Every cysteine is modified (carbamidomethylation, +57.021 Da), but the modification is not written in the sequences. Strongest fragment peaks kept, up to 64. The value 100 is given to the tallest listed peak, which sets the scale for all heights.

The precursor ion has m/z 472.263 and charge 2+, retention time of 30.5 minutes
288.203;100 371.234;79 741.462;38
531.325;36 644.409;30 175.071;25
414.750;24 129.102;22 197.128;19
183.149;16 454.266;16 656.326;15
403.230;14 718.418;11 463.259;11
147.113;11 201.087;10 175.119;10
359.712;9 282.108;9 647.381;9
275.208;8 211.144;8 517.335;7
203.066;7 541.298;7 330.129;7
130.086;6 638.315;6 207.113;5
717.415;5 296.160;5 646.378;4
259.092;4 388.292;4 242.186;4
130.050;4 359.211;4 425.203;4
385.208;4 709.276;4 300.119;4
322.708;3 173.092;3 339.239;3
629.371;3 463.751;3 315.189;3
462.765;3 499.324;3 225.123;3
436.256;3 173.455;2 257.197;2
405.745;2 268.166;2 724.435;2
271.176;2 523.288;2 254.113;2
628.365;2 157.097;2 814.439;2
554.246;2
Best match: DSPLKDLR
Match probability: 0.99
Modified residues: none | Formula: C40H70N12O14 | Monoisotopic mass: 942.5134 Da | Intensity explained: 71% | Organism: Sulfurospirillum multivorans | Observed mass: 942.511 Da
Fragment assignments: y1 (175.119), y2 (288.203), y3 (403.230), y4 (531.325), y5 (644.409), y5^2 (322.708), y6 (741.462), y6^2 (371.234), y7^2 (414.750), b2 (203.066), b3 (300.119), b5 (541.298), b6 (656.326), b7^2 (385.208), y2-NH3 (271.176), y6-NH3 (724.435), y7-H2O^2 (405.745), b3-H2O (282.108), b5-H2O (523.288), b6-H2O (638.315), a2 (175.071), parent-H2O^2 (463.259), parent-NH3^2 (463.751), internal PL-CO (183.149), internal PL (211.144), internal LK (242.186), internal PLK (339.239), internal PLKD (454.266)

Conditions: Species listed for the study: Sulfurospirillum multivorans and Sulfurospirillum cavolei NBRC 109482. Recorded for this sample: material: cells; extract: crude extract, short SDS gel cleanup. Digestion of the proteins employed trypsin. Spectra from Orbitrap Fusion, fragmentation method HCD.